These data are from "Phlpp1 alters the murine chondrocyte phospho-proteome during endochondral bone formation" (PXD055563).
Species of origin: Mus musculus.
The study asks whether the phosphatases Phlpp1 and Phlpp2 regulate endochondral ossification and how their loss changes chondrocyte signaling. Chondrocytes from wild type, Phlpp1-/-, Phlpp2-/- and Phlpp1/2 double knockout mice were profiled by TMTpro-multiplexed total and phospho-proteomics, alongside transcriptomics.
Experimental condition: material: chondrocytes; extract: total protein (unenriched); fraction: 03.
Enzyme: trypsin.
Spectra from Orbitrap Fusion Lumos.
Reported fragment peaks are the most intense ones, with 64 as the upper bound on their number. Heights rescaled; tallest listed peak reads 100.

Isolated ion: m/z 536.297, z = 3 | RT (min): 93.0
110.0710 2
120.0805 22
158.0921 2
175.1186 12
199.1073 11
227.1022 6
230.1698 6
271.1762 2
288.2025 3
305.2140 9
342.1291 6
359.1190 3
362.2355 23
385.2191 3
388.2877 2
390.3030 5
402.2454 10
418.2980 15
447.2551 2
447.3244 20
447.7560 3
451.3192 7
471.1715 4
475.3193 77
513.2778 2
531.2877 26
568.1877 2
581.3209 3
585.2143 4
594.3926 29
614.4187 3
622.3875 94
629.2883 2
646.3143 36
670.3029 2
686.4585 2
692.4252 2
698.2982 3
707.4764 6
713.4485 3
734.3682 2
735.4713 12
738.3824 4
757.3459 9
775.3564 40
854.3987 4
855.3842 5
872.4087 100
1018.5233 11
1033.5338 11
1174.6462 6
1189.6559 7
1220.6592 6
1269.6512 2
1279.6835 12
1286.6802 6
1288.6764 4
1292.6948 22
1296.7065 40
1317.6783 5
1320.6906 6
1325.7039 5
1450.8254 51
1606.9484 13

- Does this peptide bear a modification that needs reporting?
  Yes, the following: a TMTpro tag on the N-terminus.

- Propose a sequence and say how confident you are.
  [TMTpro]-GLFLPEDENLR
Confidence in the match: 99%

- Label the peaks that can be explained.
  872.4087 → y7
622.3875 → b3
475.3193 → b2
775.3564 → y6
646.3143 → y5
594.3926 → a3
531.2877 → y4
362.2355 → b1
120.0805 → imm. F
447.3244 → a2
175.1186 → y1
735.4713 → b4
199.1073 → int PE-CO
402.2454 → y3
305.2140 → tag ion
757.3459 → y6-H2O
227.1022 → int PE
342.1291 → int PED
707.4764 → a4
855.3842 → y7-NH3
471.1715 → int PEDE
854.3987 → y7-H2O
585.2143 → int PEDEN
385.2191 → y3-NH3
288.2025 → y2
359.1190 → int DEN
698.2982 → int PEDENL
158.0921 → y1-NH3
271.1762 → y2-NH3
629.2883 → y5-NH3
513.2778 → y4-H2O

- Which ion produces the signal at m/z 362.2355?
  It is b1 at m/z 362.2355: the first residue (G), charge 1+.

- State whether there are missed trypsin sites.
  Zero missed sites.